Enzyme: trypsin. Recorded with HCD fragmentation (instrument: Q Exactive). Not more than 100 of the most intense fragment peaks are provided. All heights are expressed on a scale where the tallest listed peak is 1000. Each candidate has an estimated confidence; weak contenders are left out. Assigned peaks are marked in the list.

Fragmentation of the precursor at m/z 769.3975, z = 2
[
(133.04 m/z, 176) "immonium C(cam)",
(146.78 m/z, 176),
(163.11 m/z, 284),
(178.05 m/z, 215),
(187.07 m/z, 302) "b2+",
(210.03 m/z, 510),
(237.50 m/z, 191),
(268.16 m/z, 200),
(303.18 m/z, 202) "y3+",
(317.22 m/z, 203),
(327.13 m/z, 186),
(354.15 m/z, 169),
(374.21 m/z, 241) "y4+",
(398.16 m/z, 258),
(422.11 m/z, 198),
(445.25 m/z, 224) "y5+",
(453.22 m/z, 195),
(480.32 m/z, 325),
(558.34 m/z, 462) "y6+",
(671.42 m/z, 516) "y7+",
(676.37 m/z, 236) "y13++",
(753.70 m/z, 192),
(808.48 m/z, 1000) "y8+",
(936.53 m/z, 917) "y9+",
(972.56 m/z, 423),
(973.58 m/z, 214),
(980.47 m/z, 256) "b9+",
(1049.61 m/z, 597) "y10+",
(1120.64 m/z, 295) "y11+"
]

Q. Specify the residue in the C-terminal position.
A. R = arginine.

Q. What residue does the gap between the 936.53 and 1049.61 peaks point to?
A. The spacing comes out at 113.08. That corresponds to leucine or isoleucine (L/I), residue mass 113.08.

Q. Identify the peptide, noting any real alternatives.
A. DAAC(cam)ALQHLLAAAGR (99%)

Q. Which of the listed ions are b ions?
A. b2 and b9.

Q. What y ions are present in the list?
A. y3, y4, y5, y6, y7, y8, y9, y10, y11 and y13.

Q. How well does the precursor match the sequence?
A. The calculated m/z comes out at 769.3988, for an error of -1.7 ppm.